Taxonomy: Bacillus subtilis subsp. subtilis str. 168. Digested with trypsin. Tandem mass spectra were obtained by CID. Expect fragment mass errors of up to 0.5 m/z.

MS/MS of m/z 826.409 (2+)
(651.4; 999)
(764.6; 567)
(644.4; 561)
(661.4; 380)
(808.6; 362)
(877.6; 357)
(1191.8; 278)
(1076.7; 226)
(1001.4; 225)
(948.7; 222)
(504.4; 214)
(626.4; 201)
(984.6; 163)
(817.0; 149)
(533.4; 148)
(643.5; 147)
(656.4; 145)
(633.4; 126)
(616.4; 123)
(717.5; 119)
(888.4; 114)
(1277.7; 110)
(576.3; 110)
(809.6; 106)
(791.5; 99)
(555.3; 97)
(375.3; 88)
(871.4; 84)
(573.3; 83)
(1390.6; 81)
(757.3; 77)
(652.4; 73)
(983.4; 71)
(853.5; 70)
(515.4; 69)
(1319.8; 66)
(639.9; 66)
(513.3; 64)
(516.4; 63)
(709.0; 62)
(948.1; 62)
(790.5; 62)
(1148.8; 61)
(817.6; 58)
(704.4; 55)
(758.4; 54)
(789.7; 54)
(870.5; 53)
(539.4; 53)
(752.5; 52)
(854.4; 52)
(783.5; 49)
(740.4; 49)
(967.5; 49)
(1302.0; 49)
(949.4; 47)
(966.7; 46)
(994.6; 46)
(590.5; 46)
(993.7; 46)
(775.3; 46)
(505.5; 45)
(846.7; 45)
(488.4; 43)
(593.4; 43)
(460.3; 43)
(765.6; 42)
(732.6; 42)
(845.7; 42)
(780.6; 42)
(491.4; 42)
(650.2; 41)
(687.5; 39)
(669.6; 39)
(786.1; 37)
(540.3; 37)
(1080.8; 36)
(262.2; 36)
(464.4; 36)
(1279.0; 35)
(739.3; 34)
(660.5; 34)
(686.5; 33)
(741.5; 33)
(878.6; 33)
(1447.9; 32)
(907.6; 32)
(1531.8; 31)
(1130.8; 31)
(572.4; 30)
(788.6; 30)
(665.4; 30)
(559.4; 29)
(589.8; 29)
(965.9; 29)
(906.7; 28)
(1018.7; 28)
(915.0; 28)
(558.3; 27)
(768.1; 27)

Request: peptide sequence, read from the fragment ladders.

Precursor at m/z 826.409 and 2+, hence neutral mass 1650.803 Da.

The y series is read from the C-terminus and starts from water plus a proton (19.018):
y2 262.2: +243.2 = tentatively D + K/Q, or E + N, or G + W, or R + S, order unknown
y3 375.3: +113.1 = L/I
y4 504.4: +129.1 = E
y5 651.4: +147.0 = F
y6 764.6: +113.2 = L/I
y7 877.6: +113.0 = L/I
y8 948.7: +71.1 = A
y9 1076.7: +128.0 = K/Q
y10 1191.8: +115.1 = D
y11 1319.8: +128.0 = K/Q
Last y ion to whole peptide (MH+): 332.0 = an unread stretch

b series | from N-terminus | start H+ (1.007):
b(n) 576.3: +575.3 = an unread stretch
b(n) 704.4: +128.1 = K/Q
b(n) 888.4: +184.0 = tentatively A + L/I, or P + S, order unknown
b(n) 1001.4: +113.0 = L/I
b(n) 1277.7: +276.3 = tentatively E + F, or E + M(+15.99), or L/I + Y, order unknown
b(n) 1390.6: +112.9 = L/I
Step from the final b ion to the whole peptide (MH+ - H2O): 243.2 = tentatively D + K/Q, or E + N, or G + W, or R + S, order unknown

From these steps alone: [332.0 Da](K/Q)D(K/Q)ALLFEL[243.2 Da]. L = Leu or Ile.

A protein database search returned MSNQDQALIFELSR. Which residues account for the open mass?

- MSN: calculated 332.115, observed 332.0
- SR: calculated 243.133, observed 243.2
The whole peptide comes to 1650.804 Da, against 1650.803 measured.

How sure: 0.99
Identified fragments: y2 at 262.2, y3 at 375.3, y4 at 504.4, y4 13C at 505.5, b5-H2O at 558.3, b5-NH3 at 559.4, b5 at 576.3, y5-H2O at 633.4, y5 at 651.4, y5 13C at 652.4, b6-H2O at 686.5, b6-NH3 at 687.5, b6 at 704.4, y12++ at 717.5, b7-H2O at 757.3, y6 at 764.6, y6 13C at 765.6, b8-H2O at 870.5, b8-NH3 at 871.4, y7 at 877.6, y7 13C at 878.6, b8 at 888.4, y8 at 948.7, b9-NH3 at 984.6, b9 at 1001.4, y9 at 1076.7, y10 at 1191.8, b11 at 1277.7, y11 at 1319.8, b12 at 1390.6